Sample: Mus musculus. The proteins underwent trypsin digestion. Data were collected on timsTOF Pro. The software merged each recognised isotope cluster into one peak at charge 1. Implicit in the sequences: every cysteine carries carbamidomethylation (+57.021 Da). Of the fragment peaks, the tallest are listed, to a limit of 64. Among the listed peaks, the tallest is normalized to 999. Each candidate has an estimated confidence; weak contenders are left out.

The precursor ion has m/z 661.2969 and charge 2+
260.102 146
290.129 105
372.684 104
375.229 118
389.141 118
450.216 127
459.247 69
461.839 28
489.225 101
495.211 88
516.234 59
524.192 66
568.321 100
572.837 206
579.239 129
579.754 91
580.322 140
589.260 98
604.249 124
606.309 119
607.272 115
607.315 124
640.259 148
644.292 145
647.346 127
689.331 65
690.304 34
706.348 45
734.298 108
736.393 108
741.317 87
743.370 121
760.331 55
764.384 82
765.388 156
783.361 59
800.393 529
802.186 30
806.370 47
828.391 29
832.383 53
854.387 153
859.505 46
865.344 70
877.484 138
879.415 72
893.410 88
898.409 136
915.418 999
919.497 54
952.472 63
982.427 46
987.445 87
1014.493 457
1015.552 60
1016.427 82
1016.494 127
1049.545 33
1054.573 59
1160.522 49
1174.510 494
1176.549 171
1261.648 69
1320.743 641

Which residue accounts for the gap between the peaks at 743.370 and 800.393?
The interval measures 57.023 and matches glycine (G), residue mass 57.021.

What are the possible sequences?
FCVDGHFFHR
Certainty: confident

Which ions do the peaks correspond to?
915.418  y7
800.393  y6
1174.510  y9
1014.493  y8
898.409  y7-NH3
579.239  y9-NH3²⁺
743.370  y5
606.309  y4
489.225  GHFF internal
459.247  y3
783.361  y6-NH3